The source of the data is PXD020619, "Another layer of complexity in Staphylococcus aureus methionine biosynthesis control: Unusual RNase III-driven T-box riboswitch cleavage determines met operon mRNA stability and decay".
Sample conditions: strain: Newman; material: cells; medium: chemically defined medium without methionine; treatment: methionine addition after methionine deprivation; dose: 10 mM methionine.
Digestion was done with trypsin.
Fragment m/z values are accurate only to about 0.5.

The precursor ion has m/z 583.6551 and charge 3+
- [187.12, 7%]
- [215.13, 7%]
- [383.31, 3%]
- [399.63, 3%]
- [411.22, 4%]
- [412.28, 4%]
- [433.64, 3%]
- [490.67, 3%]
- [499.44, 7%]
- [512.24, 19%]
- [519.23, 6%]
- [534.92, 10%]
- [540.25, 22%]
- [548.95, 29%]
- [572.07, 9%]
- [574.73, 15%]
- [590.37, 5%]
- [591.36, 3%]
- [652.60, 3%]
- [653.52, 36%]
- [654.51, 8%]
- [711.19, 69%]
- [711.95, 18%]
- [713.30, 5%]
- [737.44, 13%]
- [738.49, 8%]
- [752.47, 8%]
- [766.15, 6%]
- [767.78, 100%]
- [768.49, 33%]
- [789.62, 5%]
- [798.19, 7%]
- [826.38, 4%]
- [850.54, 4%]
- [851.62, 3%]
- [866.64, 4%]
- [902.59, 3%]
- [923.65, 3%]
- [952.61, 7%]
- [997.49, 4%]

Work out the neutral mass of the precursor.
1747.943 Da. Working: subtract the proton mass 1.00728 from the m/z, then multiply by 3.

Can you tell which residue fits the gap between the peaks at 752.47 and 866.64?
Gap: 114.17 | Match: asparagine (N) | Residue mass: 114.04

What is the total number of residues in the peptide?
Its length is 16 residues.

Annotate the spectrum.
- 540.25: y5
- 653.52: y6 +L
- 752.47: y7 +V
- 866.64: y8 +N
- 923.65: y9 +G
- 766.15: y14++
- 713.30: b6
- 826.38: b7 +L
- 997.49: b9 +GN
- 499.44: b9++
- 548.95: b10++ +V
- 798.19: b15++
- 654.51: y6 isotope

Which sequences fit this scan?
AFK[Label:13C(6)15N(2)]DENLGNVLQSGIK[Label:13C(6)15N(2)]
Probability: 0.99

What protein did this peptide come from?
Penicillin binding protein 2 (pbpB, A0A0H3KCS5), residues 315 to 330.

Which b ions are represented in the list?
b6, b7, b9, b10 and b15.

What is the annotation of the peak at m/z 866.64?
m/z 866.64: y8, the last 8 residues (NVLQSGIK), charge 1+.